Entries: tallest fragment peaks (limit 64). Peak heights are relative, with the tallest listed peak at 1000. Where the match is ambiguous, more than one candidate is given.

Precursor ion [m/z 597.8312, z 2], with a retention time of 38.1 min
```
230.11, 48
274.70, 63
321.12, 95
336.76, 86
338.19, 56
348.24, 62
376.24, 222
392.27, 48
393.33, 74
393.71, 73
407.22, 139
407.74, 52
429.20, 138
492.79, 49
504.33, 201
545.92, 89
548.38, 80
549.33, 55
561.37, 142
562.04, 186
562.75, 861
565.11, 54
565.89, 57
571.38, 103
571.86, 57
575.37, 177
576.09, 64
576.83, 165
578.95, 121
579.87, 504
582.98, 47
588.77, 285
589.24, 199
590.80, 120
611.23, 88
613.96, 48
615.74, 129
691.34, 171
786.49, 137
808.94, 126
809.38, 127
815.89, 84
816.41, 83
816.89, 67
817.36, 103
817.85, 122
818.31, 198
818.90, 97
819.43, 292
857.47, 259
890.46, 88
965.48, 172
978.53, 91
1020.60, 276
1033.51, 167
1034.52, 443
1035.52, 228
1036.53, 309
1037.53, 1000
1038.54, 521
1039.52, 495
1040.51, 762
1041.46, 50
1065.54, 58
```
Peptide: [TMTpro]-AQGPQAYR (99%)
Modifications: a TMTpro tag on the N-terminus | Molecular formula: C46[13C]7H84N14[15N]2O15 | Calculated mass: 1193.6478 Da | Intensity explained: 19% | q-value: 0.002 | Protein match: Alkaline phosphatase (KY5_4199c, A0A291QCJ4) | Residues: 433-440 | Organism: Streptomyces formicae | Specificity: one end was not made by the enzyme
Fragment annotation: [(321.12, "y2-NH3+"), (338.19, "y2+"), (348.24, "a1+"), (376.24, "b1+"), (392.27, "y3-NH3+"), (504.33, "b2+"), (561.37, "b3+"), (588.77, "precursor-H2O++"), (691.34, "y6+"), (786.49, "b5+"), (819.43, "y7+"), (857.47, "b6+"), (1020.60, "b7+")]

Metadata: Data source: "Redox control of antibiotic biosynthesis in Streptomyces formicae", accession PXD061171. Biological source: Streptomyces formicae. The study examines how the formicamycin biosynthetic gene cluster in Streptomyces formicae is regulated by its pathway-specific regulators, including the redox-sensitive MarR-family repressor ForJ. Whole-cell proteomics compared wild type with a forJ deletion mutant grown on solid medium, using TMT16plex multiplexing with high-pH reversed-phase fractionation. Sample details: material: whole-cell biomass; medium: SFM agar; time: 5 days growth. The proteins were cleaved with trypsin. Data were collected with CID fragmentation on Orbitrap Eclipse. The fragment scans are low resolution (about ±0.5 m/z).